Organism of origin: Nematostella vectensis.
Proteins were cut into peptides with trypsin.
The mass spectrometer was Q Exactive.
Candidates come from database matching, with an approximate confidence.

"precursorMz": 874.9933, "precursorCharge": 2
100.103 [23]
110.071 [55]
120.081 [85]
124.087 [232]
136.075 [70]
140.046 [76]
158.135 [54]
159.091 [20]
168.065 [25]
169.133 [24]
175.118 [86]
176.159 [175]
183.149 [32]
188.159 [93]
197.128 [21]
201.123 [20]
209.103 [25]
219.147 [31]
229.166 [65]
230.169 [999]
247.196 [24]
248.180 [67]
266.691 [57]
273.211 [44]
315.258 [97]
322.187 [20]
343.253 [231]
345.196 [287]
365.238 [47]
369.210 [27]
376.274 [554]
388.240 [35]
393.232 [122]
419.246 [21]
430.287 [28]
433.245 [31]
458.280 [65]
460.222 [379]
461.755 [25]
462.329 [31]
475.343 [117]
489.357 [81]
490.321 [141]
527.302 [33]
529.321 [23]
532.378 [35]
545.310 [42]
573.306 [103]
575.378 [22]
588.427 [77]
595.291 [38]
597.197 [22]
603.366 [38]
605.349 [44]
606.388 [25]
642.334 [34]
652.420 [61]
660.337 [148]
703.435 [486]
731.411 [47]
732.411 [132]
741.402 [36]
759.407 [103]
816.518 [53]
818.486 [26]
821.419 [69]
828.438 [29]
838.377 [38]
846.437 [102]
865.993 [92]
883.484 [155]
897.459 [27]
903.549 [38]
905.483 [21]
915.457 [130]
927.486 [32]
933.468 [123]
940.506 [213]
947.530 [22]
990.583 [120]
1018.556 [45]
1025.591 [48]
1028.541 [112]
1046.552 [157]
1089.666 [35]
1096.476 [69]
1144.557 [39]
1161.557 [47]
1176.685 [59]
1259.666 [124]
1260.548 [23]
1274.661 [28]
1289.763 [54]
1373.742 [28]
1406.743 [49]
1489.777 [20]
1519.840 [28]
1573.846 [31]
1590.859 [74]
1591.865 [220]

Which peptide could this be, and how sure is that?
[+229.1629]-DDISVSSLPMVK[+229.1629], 0.99

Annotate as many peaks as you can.
m/z 230.17: whole tag
m/z 345.20: b1+
m/z 376.27: y1+
m/z 460.22: b2+
m/z 475.34: y2+
m/z 545.31: a3+
m/z 573.31: b3+
m/z 606.39: y3+
m/z 660.34: b4+
m/z 703.44: y4+
m/z 731.41: a5+
m/z 741.40: b5-H2O+
m/z 759.41: b5+
m/z 816.52: y5+
m/z 846.44: b6+
m/z 865.99: prec-H2O++
m/z 903.55: y6+
m/z 915.46: b7-H2O+
m/z 933.47: b7+
m/z 990.58: y7+
m/z 1018.56: a8+
m/z 1028.54: b8-H2O+
m/z 1046.55: b8+
m/z 1176.69: y9+
m/z 1289.76: y10+

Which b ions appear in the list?
b1, b2, b3, b4, b5, b6, b7 and b8.